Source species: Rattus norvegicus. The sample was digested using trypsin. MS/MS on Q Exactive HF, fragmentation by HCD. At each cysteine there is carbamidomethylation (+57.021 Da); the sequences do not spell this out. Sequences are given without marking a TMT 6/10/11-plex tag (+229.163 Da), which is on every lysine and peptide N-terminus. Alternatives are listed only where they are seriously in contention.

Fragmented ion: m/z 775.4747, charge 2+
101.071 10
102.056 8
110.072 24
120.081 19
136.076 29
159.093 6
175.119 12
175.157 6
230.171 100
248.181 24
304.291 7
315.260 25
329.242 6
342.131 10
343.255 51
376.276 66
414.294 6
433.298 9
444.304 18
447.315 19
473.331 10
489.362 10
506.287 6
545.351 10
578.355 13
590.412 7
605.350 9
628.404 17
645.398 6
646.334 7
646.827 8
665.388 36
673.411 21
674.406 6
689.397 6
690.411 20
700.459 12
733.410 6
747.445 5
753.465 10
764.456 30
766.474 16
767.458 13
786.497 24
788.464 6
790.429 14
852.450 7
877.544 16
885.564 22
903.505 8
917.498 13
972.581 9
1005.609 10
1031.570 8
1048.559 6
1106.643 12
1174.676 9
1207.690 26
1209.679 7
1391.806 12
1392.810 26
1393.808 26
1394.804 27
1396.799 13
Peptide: ITTQLVSMAK
How sure: 0.99
Modifications: only the fixed ones
Chemical formula: C63[13C]8H126N14[15N]2O19S
Theoretical neutral mass: 1548.9315 Da
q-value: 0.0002
Marked peaks:
101.071: immonium Q
230.171: tag ion
315.260: a1
343.255: b1
376.276: y1
444.304: b2
447.315: y2
545.351: b3
578.355: y3
665.388: y4
673.411: b4
764.456: y5
766.474: precursor-H2O 2+
786.497: b5
877.544: y6
885.564: b6
1005.609: y7
1106.643: y8
1174.676: b9
1207.690: y9